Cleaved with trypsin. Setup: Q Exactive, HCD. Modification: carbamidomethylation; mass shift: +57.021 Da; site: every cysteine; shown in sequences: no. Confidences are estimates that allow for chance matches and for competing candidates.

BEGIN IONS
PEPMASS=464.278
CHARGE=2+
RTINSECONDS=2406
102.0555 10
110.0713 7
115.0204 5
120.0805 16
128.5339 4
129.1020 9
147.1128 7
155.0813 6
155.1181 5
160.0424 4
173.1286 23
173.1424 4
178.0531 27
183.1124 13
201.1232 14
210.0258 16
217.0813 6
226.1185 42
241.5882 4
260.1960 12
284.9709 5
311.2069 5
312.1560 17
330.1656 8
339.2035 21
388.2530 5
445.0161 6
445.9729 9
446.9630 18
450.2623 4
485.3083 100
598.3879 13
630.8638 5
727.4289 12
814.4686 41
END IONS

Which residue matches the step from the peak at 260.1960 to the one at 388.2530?
With a residue mass of 128.0586, glutamine (Q) matches the gap of 128.0570.

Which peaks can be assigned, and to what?
102.0555 imm. E; 129.1020 y1-H2O; 147.1128 y1; 173.1286 a2; 183.1124 b2-H2O; 201.1232 b2; 217.0813 int. SE; 226.1185 int. PQ; 260.1960 y2; 312.1560 b3-H2O; 330.1656 b3; 339.2035 int. IPQ; 388.2530 y3; 485.3083 y4; 598.3879 y5; 727.4289 y6; 814.4686 y7

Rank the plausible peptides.
LSEIPQIK
Confidence: 0.99

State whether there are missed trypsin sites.
Count: 0.